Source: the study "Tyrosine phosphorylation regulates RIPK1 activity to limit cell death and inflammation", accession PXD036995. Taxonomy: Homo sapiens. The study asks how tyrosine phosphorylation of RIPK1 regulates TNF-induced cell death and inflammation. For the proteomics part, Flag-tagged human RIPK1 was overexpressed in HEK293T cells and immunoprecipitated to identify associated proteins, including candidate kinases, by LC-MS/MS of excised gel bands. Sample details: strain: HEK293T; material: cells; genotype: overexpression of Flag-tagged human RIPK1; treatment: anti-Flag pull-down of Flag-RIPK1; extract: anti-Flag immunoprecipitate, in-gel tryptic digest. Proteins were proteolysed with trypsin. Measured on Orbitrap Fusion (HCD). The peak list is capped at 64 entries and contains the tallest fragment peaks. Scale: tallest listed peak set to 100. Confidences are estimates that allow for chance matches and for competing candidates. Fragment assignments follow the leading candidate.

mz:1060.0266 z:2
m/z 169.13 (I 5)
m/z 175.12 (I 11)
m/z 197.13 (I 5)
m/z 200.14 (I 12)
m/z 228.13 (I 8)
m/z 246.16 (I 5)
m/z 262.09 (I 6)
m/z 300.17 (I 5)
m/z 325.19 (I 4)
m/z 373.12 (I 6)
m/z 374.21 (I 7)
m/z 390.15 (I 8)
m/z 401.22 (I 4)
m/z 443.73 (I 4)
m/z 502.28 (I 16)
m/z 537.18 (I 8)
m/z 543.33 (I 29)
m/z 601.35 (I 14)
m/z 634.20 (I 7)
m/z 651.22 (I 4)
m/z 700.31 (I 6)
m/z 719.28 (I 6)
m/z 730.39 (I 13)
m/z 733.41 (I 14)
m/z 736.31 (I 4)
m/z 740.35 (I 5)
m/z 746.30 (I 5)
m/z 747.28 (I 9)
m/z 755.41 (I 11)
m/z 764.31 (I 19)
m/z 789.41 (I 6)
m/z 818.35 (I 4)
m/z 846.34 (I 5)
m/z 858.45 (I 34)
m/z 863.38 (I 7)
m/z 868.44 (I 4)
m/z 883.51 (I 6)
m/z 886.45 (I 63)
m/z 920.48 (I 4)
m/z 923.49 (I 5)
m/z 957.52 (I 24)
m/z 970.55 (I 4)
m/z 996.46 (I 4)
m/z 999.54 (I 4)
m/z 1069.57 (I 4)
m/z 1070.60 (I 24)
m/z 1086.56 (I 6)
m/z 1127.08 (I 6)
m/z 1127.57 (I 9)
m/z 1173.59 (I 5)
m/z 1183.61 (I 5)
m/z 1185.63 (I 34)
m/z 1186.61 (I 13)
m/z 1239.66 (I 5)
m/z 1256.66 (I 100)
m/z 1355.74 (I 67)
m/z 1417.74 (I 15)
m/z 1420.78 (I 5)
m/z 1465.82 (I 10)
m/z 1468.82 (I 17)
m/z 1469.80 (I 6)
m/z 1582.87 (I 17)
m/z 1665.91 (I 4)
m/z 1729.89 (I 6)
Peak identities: 175.12 -> y1 | 246.16 -> y2 | 374.21 -> y3 | 502.28 -> y4 | 601.35 -> y5 | 730.39 -> y6 | 858.45 -> y7 | 957.52 -> y8 | 1070.60 -> y9 | 1185.63 -> y10 | 1256.66 -> y11 | 1355.74 -> y12 | 1468.82 -> y13 | 1582.87 -> y14 | 1729.89 -> y15 | 262.09 -> b2 | 390.15 -> b3 | 537.18 -> b4 | 651.22 -> b5 | 764.31 -> b6 | 863.38 -> b7 | 1665.91 -> y15-CH4SO | 920.48 -> y16-H2O^2 | 373.12 -> b3-NH3 | 634.20 -> b5-NH3 | 700.31 -> b6-CH4SO | 746.30 -> b6-H2O | 736.31 -> a6 | 200.14 -> int. NL-CO | 228.13 -> int. NL
Proposed peptide: SC[Propionamide]QM[Oxidation]NLVADLVQEVQQAR
Assignment confidence: 75%
Observed mass: 2118.039 Da